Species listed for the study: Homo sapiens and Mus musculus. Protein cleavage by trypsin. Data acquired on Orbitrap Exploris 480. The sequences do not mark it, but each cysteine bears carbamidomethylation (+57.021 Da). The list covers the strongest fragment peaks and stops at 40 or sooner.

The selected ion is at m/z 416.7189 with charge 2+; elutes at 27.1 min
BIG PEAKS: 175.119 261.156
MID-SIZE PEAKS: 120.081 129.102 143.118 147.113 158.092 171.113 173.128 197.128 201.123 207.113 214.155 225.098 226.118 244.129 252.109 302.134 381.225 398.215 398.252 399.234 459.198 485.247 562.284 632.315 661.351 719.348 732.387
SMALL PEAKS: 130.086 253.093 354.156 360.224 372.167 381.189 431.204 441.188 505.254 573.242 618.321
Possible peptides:
1. LSFSHNK [0.99]
Calculated monoisotopic mass: 831.4239 Da | Precursor error: -0.8 ppm | Organism: Homo sapiens | Order not shown by the fragments: none
Ions assigned: 120.081 immonium F, 129.102 y1-18, 130.086 y1-17, 147.113 y1, 173.128 a2, 201.123 b2, 244.129 y2-17, 261.156 y2, 354.156 int. FSH-18, 372.167 int. FSH, 381.189 y3-17, 398.215 y3, 459.198 int. SFSH, 485.247 y4, 632.315 y5, 719.348 y6